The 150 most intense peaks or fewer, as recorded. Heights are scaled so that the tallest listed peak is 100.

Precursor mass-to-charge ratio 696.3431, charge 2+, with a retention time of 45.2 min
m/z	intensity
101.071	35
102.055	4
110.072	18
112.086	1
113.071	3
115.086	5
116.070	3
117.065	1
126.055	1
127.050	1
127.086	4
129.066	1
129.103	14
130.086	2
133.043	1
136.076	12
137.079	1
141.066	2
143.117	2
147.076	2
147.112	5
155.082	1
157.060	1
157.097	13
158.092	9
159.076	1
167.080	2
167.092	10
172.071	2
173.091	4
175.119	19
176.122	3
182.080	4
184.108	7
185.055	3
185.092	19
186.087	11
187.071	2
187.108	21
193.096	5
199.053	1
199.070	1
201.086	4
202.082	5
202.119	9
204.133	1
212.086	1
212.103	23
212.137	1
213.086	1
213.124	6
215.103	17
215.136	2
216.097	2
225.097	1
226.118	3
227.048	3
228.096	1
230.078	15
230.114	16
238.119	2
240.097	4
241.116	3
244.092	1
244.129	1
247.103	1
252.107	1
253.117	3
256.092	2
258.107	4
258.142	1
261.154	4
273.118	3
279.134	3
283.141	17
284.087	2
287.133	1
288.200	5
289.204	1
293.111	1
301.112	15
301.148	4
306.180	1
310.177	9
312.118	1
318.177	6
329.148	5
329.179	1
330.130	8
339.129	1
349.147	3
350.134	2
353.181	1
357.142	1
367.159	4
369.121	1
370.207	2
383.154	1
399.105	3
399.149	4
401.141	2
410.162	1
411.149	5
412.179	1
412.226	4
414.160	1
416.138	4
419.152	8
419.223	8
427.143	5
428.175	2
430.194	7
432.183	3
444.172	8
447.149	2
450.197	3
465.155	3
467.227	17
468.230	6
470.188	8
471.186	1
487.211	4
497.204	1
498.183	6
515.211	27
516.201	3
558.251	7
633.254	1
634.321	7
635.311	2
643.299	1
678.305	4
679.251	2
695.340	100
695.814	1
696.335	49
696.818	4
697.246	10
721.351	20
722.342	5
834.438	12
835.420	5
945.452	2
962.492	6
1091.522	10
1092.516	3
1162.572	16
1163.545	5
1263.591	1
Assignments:
a1 101.07
imm. E 102.06
b1 129.07
y1-H2O 129.10
y1-NH3 130.09
y1 147.11
a2 202.12
b2-H2O 212.10
b2 230.11
y2-NH3 244.13
y2 261.15
int. TGN 273.12
b3-H2O 283.14
int. QTG 287.13
b3 301.15
y3 318.18
int. AEQ 329.15
b4-H2O 412.18
y4 419.22
b4 430.19
b5 558.25
y6 634.32
y7 721.35
y8 834.44
y9-NH3 945.45
y9 962.49
y10 1091.52
y11 1162.57
Putative peptide: [Carbamidomethyl]-ATAEQISSQTGNK
Match confidence: 0.65
Precursor neutral mass: 1390.672 Da

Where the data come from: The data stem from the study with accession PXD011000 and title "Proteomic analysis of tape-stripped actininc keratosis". This one is from Homo sapiens. Conditions of this sample: material: skin stratum corneum (tape strip); clinical group: actinic keratosis lesion. Proteolysis: trypsin. Note that the data were acquired on Q Exactive with HCD fragmentation.